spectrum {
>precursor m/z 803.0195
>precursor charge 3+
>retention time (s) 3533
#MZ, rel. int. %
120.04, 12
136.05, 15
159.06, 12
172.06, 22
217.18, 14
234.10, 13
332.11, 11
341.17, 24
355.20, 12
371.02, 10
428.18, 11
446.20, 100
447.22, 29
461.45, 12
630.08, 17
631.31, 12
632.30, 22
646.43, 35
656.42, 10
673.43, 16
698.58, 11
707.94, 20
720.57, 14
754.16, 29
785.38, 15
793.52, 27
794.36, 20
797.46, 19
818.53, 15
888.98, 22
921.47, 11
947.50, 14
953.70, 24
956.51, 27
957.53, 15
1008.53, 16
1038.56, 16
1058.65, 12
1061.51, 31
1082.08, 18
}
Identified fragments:
y5	720.57
y7 +SN	921.47
y7^2	461.45
y8 +S	1008.53
y11^2 +SSY	673.43
y15^2	888.98
y16^2 +E	953.70
y18^2 +GI	1038.56
y19^2 +S	1082.08
y20^3 +P	754.16
b3 +FPS	332.11
b8-H2O	785.38
a2	217.18
y10^2 or y16-H2O^3	630.08
immonium F	120.04
immonium Y	136.05
Best hit: FPSGIEATC[Carbamidomethyl]VSSYSSNHNMYR
Conf.: 90%
Modifications: carbamidomethylation on C9
Monoisotopic mass: 2406.0369 Da
Precursor error: -0.1 ppm
Bond coverage: 9 of 20
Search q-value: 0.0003
Neutral mass: 2406.037 Da

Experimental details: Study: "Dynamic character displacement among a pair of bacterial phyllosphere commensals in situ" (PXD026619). The study's record names Rhizobium sp. Leaf68 and Sphingomonas sp. Leaf257. The digest was prepared with trypsin. These are HCD spectra acquired on Orbitrap Fusion. MS2 resolution: low (0.5 m/z tolerance).